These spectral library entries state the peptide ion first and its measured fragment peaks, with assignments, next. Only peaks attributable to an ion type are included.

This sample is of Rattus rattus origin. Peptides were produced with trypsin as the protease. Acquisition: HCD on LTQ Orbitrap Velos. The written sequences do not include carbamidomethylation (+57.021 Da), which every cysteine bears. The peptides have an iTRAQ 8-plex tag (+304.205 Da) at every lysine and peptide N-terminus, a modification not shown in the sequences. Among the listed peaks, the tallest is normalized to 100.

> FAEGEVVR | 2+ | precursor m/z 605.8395
102.055 [22] "Imm-E"
112.087 [11] "Imm-R-NH3"
158.092 [30] "y1-NH3"
175.119 [100] "y1"
257.160 [29] "y2-NH3"
258.108 [19] "int(AEG)"
274.186 [13] "y2"
286.139 [20] "int(GEV)"
298.103 [23] "int(EGE-H2O)"
316.113 [23] "int(EGE)"
356.230 [6] "y3-NH3"
373.255 [18] "y3"
387.151 [11] "int(AEGE)"
424.282 [10] "a1"
452.276 [27] "b1"
523.315 [11] "b2"
559.319 [20] "y5"
709.381 [5] "b4"
759.396 [6] "y7"
Estimated confidence: 99%

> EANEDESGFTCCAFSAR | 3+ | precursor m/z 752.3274
102.055 [25] "Imm-E"
133.043 [22] "Imm-C(cam)"
158.092 [21] "y1-NH3"
175.119 [100] "y1"
229.131 [8] "y2-NH3"
246.157 [11] "y2"
305.208 [14] "intact tag"
315.176 [8] "y3-H2O"
333.188 [28] "y3"
392.106 [11] "int(CCA)"
434.252 [87] "b1"
480.256 [25] "y4"
505.285 [24] "b2"
551.294 [28] "y5"
619.332 [35] "b3"
711.325 [34] "y6"
748.374 [19] "b4"
863.401 [34] "b5"
871.355 [28] "y7"
972.406 [19] "y8"
992.443 [9] "b6"
1136.499 [9] "b8"
Estimated confidence: 99%